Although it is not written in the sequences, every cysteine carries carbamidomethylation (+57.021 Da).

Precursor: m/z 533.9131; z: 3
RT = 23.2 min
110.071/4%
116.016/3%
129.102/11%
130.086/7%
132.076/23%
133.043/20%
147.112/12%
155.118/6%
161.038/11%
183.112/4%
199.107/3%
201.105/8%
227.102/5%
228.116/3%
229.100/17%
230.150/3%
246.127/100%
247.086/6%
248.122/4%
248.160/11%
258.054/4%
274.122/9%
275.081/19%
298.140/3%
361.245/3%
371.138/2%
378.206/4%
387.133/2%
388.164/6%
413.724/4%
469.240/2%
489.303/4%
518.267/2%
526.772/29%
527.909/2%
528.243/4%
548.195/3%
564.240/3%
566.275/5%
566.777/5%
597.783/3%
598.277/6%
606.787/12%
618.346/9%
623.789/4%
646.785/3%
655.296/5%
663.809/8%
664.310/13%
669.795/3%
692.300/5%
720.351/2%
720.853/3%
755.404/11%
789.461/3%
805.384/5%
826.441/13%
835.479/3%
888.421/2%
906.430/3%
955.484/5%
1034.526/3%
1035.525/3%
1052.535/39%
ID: CINCPEAHEQLTK [99%]
Modified residues: only the fixed ones; Molecular formula: C65H106N20O23S2; Calculated monoisotopic mass: 1598.7181 Da; Matched intensity: 75%; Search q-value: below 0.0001
Ion assignments:
110.071/4% "imm H"
116.016/3% "?"
129.102/11% "y1-H2O"
130.086/7% "y1-NH3"
132.076/23% "?"
133.043/20% "a1"
147.112/12% "y1"
155.118/6% "?"
161.038/11% "?"
183.112/4% "?"
199.107/3% "int. PE-CO"
201.105/8% "?"
227.102/5% "int. PE"
228.116/3% "?"
229.100/17% "?"
230.150/3% "y2-H2O"
246.127/100% "a2"
247.086/6% "int. NC-CO"
248.122/4% "?"
248.160/11% "y2"
258.054/4% "?"
274.122/9% "b2"
275.081/19% "int. NC"
298.140/3% "int. PEA"
361.245/3% "y3"
371.138/2% "b3-NH3"
378.206/4% "y6 2+"
387.133/2% "int. CPE"
388.164/6% "b3"
413.724/4% "y7 2+"
469.240/2% "y8-H2O 2+"
489.303/4% "y4"
518.267/2% "?"
526.772/29% "y9 2+"
527.909/2% "precursor-H2O 3+"
528.243/4% "precursor-NH3 3+"
548.195/3% "b4"
564.240/3% "int. PEAHE"
566.275/5% "?"
566.777/5% "?"
597.783/3% "y10-H2O 2+"
598.277/6% "y10-NH3 2+"
606.787/12% "y10 2+"
618.346/9% "y5"
623.789/4% "?"
646.785/3% "?"
655.296/5% "y11-NH3 2+"
663.809/8% "y11 2+"
664.310/13% "?"
669.795/3% "?"
692.300/5% "int. PEAHEQ"
720.351/2% "y12 2+"
720.853/3% "y12 2+ isotope"
755.404/11% "y6"
789.461/3% "?"
805.384/5% "?"
826.441/13% "y7"
835.479/3% "?"
888.421/2% "?"
906.430/3% "?"
955.484/5% "y8"
1034.526/3% "y9-H2O"
1035.525/3% "y9-H2O isotope"
1052.535/39% "y9"

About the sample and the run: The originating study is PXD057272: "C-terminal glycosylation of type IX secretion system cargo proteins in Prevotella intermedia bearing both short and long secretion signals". Sample source (organism): Prevotella intermedia ATCC 25611 = DSM 20706. Conditions of this sample: strain: ATCC 25611; medium: brain-heart infusion and tryptic soy broth with hemin, vitamin K and cysteine; time: 24 h growth. Digested with trypsin. Acquisition was done on Orbitrap Fusion Lumos.